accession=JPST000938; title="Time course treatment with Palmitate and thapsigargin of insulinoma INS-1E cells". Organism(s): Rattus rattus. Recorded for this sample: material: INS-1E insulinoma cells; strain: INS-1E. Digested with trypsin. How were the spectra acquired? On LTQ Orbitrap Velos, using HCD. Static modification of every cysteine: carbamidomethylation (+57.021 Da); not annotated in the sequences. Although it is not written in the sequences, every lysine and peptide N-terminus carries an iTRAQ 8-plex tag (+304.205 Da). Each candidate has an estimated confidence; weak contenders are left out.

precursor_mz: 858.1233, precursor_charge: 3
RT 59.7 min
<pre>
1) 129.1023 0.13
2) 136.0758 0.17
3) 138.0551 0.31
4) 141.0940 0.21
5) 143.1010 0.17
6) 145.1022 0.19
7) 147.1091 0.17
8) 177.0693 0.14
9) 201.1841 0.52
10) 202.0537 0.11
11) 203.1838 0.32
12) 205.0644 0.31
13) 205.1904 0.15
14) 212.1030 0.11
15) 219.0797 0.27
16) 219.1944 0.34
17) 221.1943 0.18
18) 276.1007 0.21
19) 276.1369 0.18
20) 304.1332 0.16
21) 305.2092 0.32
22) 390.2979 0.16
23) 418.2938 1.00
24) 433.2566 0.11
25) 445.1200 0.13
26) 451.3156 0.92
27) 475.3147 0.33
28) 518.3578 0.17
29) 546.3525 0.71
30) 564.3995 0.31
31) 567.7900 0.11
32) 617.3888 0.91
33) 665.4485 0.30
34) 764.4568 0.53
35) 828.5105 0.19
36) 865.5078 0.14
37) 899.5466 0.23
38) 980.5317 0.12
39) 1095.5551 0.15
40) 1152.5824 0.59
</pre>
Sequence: IGAAFTDDGFAM(ox)GVAYTLK (prob. 0.99)
Mods: oxidation on M12
Calculated monoisotopic mass: 2571.3504 Da
Precursor mass error: -0.9 ppm
Intensity explained: 72%
Measured neutral mass: 2571.348 Da
Interpreted peaks:
<pre>
1) 129.1023 0.13 ?
2) 136.0758 0.17 immonium Y
3) 138.0551 0.31 ?
4) 141.0940 0.21 ?
5) 143.1010 0.17 ?
6) 145.1022 0.19 ?
7) 147.1091 0.17 ?
8) 177.0693 0.14 int. M(ox)G-CO
9) 201.1841 0.52 ?
10) 202.0537 0.11 ?
11) 203.1838 0.32 ?
12) 205.0644 0.31 int. M(ox)G
13) 205.1904 0.15 ?
14) 212.1030 0.11 ?
15) 219.0797 0.27 int. AM(ox)
16) 219.1944 0.34 ?
17) 221.1943 0.18 ?
18) 276.1007 0.21 int. AM(ox)G
19) 276.1369 0.18 int. GFA
20) 304.1332 0.16 int. M(ox)GV
21) 305.2092 0.32 tag ion
22) 390.2979 0.16 a1
23) 418.2938 1.00 b1
24) 433.2566 0.11 ?
25) 445.1200 0.13 ?
26) 451.3156 0.92 y1
27) 475.3147 0.33 b2
28) 518.3578 0.17 a3
29) 546.3525 0.71 b3
30) 564.3995 0.31 y2
31) 567.7900 0.11 ?
32) 617.3888 0.91 b4
33) 665.4485 0.30 y3
34) 764.4568 0.53 b5
35) 828.5105 0.19 y4
36) 865.5078 0.14 b6
37) 899.5466 0.23 y5
38) 980.5317 0.12 b7
39) 1095.5551 0.15 b8
40) 1152.5824 0.59 b9
</pre>